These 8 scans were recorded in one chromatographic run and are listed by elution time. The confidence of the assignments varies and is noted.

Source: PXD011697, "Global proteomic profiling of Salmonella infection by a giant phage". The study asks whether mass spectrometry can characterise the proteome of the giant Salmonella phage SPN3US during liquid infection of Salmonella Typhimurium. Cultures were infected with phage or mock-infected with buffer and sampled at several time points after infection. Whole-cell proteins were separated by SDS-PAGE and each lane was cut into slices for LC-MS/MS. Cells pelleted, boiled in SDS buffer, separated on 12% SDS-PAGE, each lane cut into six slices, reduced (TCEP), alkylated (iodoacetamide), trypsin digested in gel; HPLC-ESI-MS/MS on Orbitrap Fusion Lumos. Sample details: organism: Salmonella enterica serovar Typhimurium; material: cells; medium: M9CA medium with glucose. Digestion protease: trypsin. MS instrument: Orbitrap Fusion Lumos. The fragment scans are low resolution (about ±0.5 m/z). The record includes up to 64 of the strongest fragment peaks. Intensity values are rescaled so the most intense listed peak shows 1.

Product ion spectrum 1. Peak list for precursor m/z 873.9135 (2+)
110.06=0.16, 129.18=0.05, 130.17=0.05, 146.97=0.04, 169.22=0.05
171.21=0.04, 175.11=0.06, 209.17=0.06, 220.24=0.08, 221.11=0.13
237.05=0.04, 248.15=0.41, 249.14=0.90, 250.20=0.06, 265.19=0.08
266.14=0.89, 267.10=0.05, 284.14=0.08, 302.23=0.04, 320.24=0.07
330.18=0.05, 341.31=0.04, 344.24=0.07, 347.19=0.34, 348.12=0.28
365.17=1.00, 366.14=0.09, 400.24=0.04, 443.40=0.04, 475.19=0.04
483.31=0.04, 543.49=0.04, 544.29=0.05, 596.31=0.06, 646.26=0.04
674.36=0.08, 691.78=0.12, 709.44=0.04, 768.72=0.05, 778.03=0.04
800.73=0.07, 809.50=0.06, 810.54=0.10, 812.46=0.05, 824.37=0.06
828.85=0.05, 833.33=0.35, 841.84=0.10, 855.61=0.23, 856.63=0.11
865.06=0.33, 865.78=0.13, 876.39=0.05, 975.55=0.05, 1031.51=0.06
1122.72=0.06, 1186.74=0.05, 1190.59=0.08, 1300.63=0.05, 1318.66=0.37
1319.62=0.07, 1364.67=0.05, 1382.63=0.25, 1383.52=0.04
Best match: QHVPVFVSDEM[+15.9949]VGHK with a sodium ion in place of a proton (+21.982 Da); the site is not settled (confidence 0.90)
Fragment matches:
- 110.06: H immonium
- 129.18: y(1)-H2O
- 146.97: y(1)
- 248.15: b(2)-H2O
- 249.14: b(2)-NH3
- 266.14: b(2)
- 284.14: y(2)
- 341.31: y(3)
- 347.19: b(3)-H2O
- 365.17: b(3)
- 366.14: b(3) isotope
- 544.29: b(5)-NH3
- 691.78: y(12)²⁺
- 865.06: prec-H2O²⁺
- 865.78: prec-NH3²⁺
- 876.39: b(8)-H2O
- 1031.51: b(9)
- 1364.67: y(12)-H2O
- 1382.63: y(12)
- 1383.52: y(12) isotope

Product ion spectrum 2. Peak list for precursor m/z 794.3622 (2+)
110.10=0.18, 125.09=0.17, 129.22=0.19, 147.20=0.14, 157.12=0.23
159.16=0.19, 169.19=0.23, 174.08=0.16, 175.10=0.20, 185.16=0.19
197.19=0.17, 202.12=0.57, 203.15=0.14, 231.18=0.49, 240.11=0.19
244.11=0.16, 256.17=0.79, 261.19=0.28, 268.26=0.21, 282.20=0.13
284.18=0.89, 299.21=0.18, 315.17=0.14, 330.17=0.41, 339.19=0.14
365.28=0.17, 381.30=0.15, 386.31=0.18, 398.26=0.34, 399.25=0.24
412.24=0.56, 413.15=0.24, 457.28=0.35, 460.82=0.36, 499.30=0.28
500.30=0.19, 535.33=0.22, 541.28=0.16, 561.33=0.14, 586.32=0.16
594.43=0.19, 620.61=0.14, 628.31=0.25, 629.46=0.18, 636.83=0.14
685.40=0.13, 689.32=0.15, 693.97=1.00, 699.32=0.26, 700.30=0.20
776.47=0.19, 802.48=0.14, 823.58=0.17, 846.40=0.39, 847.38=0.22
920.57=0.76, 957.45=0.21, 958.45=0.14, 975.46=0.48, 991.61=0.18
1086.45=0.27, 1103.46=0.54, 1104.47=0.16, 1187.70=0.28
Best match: SNPWQQ[+0.9840]FAETHNK (confidence 0.85); or SNPWQQFAETHN[+0.9840]K (confidence 0.05)
Matched intensity: 37%
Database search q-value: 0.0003
Fragment matches, taking the likeliest candidate:
- 110.10: H immonium
- 147.20: y(1)
- 159.16: W immonium
- 174.08: a(2)
- 202.12: b(2)
- 244.11: y(2)-NH3
- 261.19: y(2)
- 282.20: b(3)-NH3
- 299.21: b(3)
- 398.26: y(3)
- 499.30: y(4)
- 628.31: y(5)
- 693.97: y(11)²⁺
- 699.32: y(6)
- 846.40: y(7)
- 847.38: y(7) isotope
- 957.45: y(8)-H2O
- 975.46: y(8)
- 1086.45: y(9)-NH3
- 1103.46: y(9)
- 1104.47: y(9) isotope

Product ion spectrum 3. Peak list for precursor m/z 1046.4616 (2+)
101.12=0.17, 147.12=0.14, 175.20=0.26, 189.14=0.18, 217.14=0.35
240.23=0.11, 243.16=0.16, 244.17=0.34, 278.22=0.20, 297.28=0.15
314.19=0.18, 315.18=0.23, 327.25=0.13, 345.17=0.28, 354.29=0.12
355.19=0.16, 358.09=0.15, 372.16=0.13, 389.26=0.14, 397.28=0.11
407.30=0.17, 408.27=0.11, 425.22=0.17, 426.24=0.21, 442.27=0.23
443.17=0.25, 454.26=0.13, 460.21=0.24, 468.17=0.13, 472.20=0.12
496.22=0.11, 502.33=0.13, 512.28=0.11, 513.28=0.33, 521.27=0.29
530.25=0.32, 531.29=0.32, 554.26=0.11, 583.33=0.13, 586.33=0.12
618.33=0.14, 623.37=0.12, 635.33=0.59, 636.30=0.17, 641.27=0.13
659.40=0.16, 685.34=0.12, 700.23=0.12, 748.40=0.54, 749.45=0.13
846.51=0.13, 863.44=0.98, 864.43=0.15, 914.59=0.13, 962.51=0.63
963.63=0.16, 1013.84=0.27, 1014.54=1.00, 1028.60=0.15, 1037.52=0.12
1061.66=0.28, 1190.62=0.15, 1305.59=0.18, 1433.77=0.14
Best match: SEQN[+0.9840]AQGADEVVDLNNEMK (confidence 0.75); or SEQNAQ[+0.9840]GADEVVDLNNEMK (confidence 0.20)
Fragment matches, taking the likeliest candidate:
- 147.12: y(1)
- 189.14: a(2)
- 217.14: b(2)
- 278.22: y(2)
- 327.25: b(3)-H2O
- 345.17: b(3)
- 389.26: y(3)-H2O
- 407.30: y(3)
- 442.27: b(4)-H2O
- 443.17: b(4)-NH3
- 460.21: b(4)
- 513.28: b(5)-H2O
- 521.27: y(4)
- 531.29: b(5)
- 618.33: y(5)-NH3
- 635.33: y(5)
- 636.30: y(5) isotope
- 641.27: b(6)-H2O
- 659.40: b(6)
- 748.40: y(6)
- 749.45: y(6) isotope
- 863.44: y(7)
- 864.43: y(7) isotope
- 962.51: y(8)
- 963.63: y(8) isotope
- 1037.52: prec-H2O²⁺
- 1061.66: y(9)
- 1190.62: y(10)
- 1305.59: y(11)
- 1433.77: y(13)

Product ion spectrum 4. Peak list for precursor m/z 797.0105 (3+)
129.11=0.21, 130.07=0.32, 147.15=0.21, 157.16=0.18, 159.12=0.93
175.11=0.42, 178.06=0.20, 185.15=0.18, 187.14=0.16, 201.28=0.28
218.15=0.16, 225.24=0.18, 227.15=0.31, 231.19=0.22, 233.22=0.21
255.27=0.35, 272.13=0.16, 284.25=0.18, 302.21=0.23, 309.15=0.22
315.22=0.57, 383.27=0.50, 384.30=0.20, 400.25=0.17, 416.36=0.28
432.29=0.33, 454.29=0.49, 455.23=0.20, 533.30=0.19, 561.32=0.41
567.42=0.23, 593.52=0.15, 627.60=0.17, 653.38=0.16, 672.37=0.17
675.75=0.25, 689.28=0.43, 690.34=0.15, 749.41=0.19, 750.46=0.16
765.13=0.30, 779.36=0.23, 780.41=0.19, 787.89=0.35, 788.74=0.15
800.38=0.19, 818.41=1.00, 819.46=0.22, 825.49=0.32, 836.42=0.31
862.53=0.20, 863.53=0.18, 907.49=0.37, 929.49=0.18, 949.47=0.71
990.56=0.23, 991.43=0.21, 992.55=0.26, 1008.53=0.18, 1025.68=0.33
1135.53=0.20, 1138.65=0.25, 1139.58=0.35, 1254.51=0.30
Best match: IGEVH[+57.0215]DGAATMDWMEQEQER (confidence 0.60); or IGE[+57.0215]VHDGAATMDWMEQEQER (confidence 0.05); or [+57.0215]-IGEVHDGAATMDWMEQEQER (confidence 0.05)
Fragment matches, taking the likeliest candidate:
- 157.16: y(1)-H2O
- 159.12: W immonium
- 175.11: y(1)
- 383.27: b(7)²⁺
- 432.29: y(3)
- 454.29: b(9)²⁺
- 561.32: y(4)
- 672.37: y(5)-NH3
- 689.28: y(5)
- 800.38: y(6)-H2O
- 818.41: y(6)
- 819.46: y(6) isotope
- 836.42: b(8)
- 907.49: b(9)
- 949.47: y(7)
- 1008.53: b(10)
- 1135.53: y(8)
- 1138.65: y(19)²⁺
- 1139.58: b(11)
- 1254.51: b(12)

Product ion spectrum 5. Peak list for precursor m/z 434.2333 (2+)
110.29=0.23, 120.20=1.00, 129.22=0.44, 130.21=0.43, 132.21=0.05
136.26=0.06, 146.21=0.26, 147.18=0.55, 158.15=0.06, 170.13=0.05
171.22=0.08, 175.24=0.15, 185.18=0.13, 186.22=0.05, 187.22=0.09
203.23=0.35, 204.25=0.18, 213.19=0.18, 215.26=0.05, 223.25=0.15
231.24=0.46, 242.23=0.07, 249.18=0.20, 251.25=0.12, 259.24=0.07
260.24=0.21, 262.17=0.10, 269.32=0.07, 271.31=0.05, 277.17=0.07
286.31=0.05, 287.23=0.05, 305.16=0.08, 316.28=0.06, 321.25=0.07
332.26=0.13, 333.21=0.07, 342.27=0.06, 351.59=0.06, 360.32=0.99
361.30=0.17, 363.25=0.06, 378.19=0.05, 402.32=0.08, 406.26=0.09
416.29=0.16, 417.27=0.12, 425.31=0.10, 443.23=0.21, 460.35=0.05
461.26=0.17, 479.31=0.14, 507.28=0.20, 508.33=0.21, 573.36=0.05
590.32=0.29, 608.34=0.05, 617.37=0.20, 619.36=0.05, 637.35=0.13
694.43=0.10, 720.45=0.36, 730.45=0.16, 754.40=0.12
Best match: [+26.0157]-FGEFTLK (confidence 0.80)
Fragment matches:
- 120.20: F immonium
- 129.22: y(1)-H2O
- 146.21: a(1)
- 147.18: y(1)
- 203.23: a(2)
- 213.19: b(2)-H2O
- 231.24: b(2)
- 242.23: y(2)-H2O
- 260.24: y(2)
- 332.26: a(3)
- 342.27: b(3)-H2O
- 360.32: b(3)
- 361.30: y(3)
- 425.31: prec-H2O²⁺
- 479.31: a(4)
- 507.28: b(4)
- 508.33: y(4)
- 590.32: b(5)-H2O
- 608.34: b(5)
- 619.36: y(5)-H2O
- 637.35: y(5)
- 694.43: y(6)

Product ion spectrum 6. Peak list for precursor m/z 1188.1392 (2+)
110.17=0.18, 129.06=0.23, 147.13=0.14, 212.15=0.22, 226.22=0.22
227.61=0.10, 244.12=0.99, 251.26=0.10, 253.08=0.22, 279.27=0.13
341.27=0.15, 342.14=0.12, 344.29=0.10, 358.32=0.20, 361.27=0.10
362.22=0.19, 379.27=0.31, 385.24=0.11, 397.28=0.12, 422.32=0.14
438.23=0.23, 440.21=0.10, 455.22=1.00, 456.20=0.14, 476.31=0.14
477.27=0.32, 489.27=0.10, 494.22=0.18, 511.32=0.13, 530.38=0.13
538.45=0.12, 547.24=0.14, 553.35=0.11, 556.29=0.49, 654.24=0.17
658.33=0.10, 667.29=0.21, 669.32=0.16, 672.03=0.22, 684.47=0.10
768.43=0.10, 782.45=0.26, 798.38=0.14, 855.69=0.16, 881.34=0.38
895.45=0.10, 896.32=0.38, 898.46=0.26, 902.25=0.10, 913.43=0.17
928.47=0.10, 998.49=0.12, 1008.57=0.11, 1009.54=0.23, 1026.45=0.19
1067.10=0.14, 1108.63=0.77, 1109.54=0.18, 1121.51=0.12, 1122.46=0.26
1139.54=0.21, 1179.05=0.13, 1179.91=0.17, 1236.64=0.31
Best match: QIHDW[+3.9949]NDLIKPGVSVITPNPK (confidence 0.90)
Matched intensity: 66%
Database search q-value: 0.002
Fragment matches:
- 110.17: H immonium
- 129.06: y(1)-H2O
- 147.13: y(1)
- 226.22: y(2)-H2O
- 244.12: y(2)
- 358.32: y(3)
- 361.27: b(3)-H2O
- 362.22: b(3)-NH3
- 379.27: b(3)
- 438.23: y(4)-NH3
- 455.22: y(4)
- 456.20: y(4) isotope
- 476.31: b(4)-H2O
- 477.27: b(4)-NH3
- 494.22: b(4)
- 556.29: y(5)
- 667.29: b(5)-NH3
- 669.32: y(6)
- 768.43: y(7)
- 798.38: b(6)
- 895.45: b(7)-H2O
- 896.32: b(7)-NH3
- 913.43: b(7)
- 998.49: a(8)
- 1009.54: b(18)²⁺ or b(8)-NH3
- 1026.45: b(8)
- 1108.63: y(11)
- 1109.54: y(11) isotope
- 1121.51: b(9)-H2O
- 1122.46: b(9)-NH3
- 1139.54: b(9)
- 1179.05: prec-H2O²⁺
- 1236.64: y(12)

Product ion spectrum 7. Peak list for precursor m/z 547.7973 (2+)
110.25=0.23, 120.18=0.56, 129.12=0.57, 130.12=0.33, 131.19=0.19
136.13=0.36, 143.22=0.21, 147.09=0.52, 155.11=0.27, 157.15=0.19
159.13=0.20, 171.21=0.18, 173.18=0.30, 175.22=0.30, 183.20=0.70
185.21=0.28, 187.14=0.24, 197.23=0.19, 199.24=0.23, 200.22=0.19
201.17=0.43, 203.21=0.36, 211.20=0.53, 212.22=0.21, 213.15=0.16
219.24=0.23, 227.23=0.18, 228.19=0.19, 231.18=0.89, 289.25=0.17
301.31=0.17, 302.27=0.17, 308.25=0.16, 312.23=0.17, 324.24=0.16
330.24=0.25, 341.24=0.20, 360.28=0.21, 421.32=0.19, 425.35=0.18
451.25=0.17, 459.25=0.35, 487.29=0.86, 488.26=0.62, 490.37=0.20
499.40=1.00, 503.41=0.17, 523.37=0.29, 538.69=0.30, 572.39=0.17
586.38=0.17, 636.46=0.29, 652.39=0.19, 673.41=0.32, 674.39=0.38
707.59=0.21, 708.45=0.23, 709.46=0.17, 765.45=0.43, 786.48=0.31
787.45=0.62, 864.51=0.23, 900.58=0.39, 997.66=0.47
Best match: [+26.0157]-FGVEIYAAAK (confidence 0.80)
Fragment matches:
- 120.18: F immonium
- 129.12: y(1)-H2O
- 136.13: Y immonium
- 147.09: y(1)
- 203.21: a(2)
- 231.18: b(2)
- 289.25: y(3)
- 312.23: b(3)-H2O
- 330.24: b(3)
- 360.28: y(4)
- 459.25: b(4)
- 523.37: y(5)
- 538.69: prec-H2O²⁺
- 572.39: b(5)
- 636.46: y(6)
- 765.45: y(7)
- 864.51: y(8)

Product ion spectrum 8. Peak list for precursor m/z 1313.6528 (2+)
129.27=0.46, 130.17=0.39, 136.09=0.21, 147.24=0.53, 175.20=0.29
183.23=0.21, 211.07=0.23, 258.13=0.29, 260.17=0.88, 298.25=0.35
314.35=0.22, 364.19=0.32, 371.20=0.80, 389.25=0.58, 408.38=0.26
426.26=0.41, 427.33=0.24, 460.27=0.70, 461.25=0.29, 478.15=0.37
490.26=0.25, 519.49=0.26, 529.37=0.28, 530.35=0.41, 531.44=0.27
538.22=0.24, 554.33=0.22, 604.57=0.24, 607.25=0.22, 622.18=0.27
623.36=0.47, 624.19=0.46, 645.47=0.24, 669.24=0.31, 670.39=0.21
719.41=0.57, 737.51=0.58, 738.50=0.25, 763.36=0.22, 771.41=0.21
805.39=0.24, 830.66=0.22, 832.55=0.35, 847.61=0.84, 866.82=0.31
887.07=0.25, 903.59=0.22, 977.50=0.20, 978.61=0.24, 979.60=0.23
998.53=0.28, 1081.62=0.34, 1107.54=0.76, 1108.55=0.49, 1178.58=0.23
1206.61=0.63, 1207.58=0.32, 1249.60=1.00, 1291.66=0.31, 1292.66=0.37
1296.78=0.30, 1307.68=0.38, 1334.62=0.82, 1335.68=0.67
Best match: RQFSSLQMEVQPLSQENYAELK as its M+1 isotope (confidence 0.99)
Matched intensity: 43%
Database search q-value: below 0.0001
Fragment matches:
- 129.27: a(1)
- 136.09: Y immonium
- 147.24: y(1)
- 260.17: y(2)
- 389.25: y(3)
- 460.27: y(4)
- 461.25: y(4) isotope
- 623.36: y(5)
- 719.41: b(6)
- 737.51: y(6)
- 738.50: y(6) isotope
- 977.50: y(8)-NH3
- 978.61: b(8)
- 1081.62: y(9)
- 1107.54: b(9)
- 1108.55: b(9) isotope
- 1178.58: a(10)
- 1206.61: b(10)
- 1207.58: b(10) isotope
- 1291.66: y(11)
- 1334.62: b(11)
- 1335.68: b(11) isotope